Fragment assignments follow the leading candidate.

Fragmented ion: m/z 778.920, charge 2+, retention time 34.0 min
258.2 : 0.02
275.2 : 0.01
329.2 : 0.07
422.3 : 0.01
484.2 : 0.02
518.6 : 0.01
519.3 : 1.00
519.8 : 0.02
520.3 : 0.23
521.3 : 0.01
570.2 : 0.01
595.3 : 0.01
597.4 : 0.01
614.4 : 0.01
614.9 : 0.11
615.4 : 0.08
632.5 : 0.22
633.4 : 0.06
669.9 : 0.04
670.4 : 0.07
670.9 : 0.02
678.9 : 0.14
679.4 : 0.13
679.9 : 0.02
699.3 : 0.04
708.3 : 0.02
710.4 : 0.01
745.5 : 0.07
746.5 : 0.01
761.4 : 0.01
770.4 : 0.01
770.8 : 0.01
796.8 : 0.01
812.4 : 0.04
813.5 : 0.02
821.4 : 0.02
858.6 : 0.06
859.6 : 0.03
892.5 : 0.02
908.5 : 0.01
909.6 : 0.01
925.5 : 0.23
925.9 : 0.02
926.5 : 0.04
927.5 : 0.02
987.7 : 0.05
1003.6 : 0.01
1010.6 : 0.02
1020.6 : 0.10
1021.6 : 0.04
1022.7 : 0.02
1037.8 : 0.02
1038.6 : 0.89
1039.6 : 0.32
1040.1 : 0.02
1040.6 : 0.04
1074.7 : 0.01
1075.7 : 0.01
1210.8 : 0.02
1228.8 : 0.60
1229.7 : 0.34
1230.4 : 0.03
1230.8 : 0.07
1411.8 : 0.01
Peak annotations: y3 at 422.3, y4 at 519.3, y5 at 632.5, y6 at 745.5, y7 at 858.6, y8 at 987.7, y11 at 1228.8, y11++ at 614.9, y12++ at 678.9, b3 at 329.2, b7 at 699.3, b8 at 812.4, b9 at 925.5, b10 at 1038.6, y12-H2O++ at 669.9, b10-H2O at 1020.6, y5 isotope at 633.4, y6 isotope at 746.5, b8 isotope at 813.5, y7 isotope at 859.6, b10 isotope at 1039.6, y11 isotope at 1229.7
ID: AEQPGSELLLPFQK
Match probability: 99%
Modified residues: none
Matched intensity: 78%
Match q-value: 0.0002
Protein match: Extracellular solute-binding protein, family 5 (Blon_2419, B7GP78)
Protein's organism: Bifidobacterium longum
Neutral mass: 1555.825 Da
Residues whose order the peaks leave open: A1-E2, P4-S6, F12-K14

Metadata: The study covers Bifidobacterium longum subsp. infantis and Bifidobacterium longum subsp. infantis ATCC 15697 = JCM 1222 = DSM 20088. The sample: strain: ATCC 15697 (UMA 272); material: cells; medium: modified MRS with L-cysteine 0.03% only; time: mid-exponential phase. Cleaved with trypsin. Acquisition instrument: Orbitrap Fusion. MS2 resolution: low (0.5 m/z tolerance).